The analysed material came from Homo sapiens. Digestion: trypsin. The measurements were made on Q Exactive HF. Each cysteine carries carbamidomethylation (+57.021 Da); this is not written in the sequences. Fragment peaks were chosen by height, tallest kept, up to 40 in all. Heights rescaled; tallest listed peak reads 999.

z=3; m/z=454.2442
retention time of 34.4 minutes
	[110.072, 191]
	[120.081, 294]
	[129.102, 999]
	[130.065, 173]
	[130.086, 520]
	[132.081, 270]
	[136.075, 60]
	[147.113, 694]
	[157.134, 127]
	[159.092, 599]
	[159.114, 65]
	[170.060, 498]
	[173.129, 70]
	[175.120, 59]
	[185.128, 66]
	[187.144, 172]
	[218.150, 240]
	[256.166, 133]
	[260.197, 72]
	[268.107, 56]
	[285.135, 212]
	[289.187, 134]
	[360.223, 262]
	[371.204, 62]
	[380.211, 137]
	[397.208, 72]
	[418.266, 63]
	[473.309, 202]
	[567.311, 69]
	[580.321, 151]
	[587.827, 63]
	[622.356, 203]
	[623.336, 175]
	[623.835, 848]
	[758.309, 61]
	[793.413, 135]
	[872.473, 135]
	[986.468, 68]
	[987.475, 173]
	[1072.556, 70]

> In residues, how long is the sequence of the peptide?
Residues: 13.

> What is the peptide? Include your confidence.
- WSSKGNDIIAAAK (99%)

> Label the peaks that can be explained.
- y1 +K, 147.113
- y2 +A, 218.150
- y3 +A, 289.187
- y4 +A, 360.223
- y5 +I, 473.309
- y12++, 587.827
- y1-H2O, 129.102
- y1-NH3, 130.086
- b7-NH3, 758.309
- int. IAA, 256.166
- imm. W, 159.092